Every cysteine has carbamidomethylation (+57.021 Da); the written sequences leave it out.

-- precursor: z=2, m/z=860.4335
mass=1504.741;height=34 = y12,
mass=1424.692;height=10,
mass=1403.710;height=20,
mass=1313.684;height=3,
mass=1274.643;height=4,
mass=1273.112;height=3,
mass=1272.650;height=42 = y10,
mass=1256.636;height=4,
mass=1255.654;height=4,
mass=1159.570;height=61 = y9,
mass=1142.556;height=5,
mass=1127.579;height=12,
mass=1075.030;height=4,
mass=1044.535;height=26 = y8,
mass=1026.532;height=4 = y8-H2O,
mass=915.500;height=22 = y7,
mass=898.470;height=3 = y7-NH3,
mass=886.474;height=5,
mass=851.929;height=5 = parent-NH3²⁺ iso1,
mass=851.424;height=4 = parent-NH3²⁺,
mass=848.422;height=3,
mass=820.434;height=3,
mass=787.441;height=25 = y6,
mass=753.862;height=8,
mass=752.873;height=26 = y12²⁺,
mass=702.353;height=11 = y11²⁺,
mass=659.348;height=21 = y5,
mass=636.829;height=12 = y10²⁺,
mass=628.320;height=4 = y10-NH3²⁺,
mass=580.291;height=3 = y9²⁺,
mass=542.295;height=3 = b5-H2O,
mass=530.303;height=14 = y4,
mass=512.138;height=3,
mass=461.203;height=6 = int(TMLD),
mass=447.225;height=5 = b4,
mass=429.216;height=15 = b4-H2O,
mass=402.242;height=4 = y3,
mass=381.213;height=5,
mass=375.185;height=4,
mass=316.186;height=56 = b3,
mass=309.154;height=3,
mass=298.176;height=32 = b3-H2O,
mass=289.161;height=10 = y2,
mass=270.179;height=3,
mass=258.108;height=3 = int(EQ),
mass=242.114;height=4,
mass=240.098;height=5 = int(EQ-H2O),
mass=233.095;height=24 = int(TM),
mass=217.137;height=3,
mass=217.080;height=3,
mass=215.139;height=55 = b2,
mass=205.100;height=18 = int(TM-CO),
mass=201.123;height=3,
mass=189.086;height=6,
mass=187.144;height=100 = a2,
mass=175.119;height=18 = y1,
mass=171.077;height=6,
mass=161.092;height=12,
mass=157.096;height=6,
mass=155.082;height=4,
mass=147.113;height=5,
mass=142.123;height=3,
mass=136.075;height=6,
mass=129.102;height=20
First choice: TITMLDEQKEQLNR with an M+1 precursor (confidence 0.90)
PTMs: none
Chemical formula: C71H123N21O26S
Calculated mass: 1717.8669 Da
Cleavages seen: 12 of 13
Precursor neutral mass: 1718.852 Da (M+1 peak)
Residues the ladder does not order: T1-I2

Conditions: This sample is of Homo sapiens origin. Sample details: clinical group: rheumatoid arthritis; material: CD19+ B cells; treatment: tocilizumab; time: 4 months; method: LC-MS/MS Q Exactive. The proteins underwent trypsin digestion. The peptide ions were fragmented by HCD.